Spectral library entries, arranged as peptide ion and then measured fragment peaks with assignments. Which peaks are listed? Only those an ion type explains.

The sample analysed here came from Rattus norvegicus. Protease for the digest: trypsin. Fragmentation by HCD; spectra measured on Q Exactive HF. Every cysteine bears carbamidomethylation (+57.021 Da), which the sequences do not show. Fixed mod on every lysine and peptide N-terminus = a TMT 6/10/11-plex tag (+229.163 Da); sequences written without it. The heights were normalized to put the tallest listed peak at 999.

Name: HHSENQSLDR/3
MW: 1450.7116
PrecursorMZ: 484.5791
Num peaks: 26
101.072 65 immonium Q
110.072 989 immonium H
112.088 114 immonium R-NH3
175.119 999 y1+
230.172 271 cleaved tag
252.650 139 b2++
287.159 131 b3-H2O++
296.164 223 b3++
339.235 62 a1+
351.682 75 b4-H2O++
360.689 62 b4++
367.230 596 b1+
403.232 67 y3+
417.709 75 b5++
473.232 103 y4-NH3+
478.576 119 precursor-H2O+++
478.907 140 precursor-NH3+++
490.263 314 y4+
504.293 157 b2+
601.301 73 y5-NH3+
618.318 115 y5+
715.347 55 y6-NH3+
732.366 255 y6+
844.395 59 y7-NH3+
861.411 86 y7+
948.449 169 y8+
Posterior probability: 0.99

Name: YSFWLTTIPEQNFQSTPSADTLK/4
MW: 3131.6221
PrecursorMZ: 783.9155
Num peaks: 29
101.071 118 immonium Q
120.081 254 immonium F
136.076 121 immonium Y
159.092 250 immonium W
167.081 141 int. PS-H2O
185.092 160 int. PS
215.139 148 int. LT
227.103 153 int. PE
230.171 413 cleaved tag
355.161 254 int. PEQ
376.276 964 y1+
469.204 214 int. PEQN
480.784 376 y7++
489.362 300 y2+
590.411 325 y3+
627.338 296 b3+
705.433 266 y4+
744.331 124 int. PEQNFQ
813.417 793 b4+
863.500 162 y6+
926.501 338 b5+
942.541 118 y7-H2O+
946.487 168 y15++
960.557 999 y7+
1061.600 113 y8+
1110.585 482 b7-H2O+
1128.583 207 b7+
1148.649 256 y9+
1223.662 181 b8-H2O+
Posterior probability: 0.99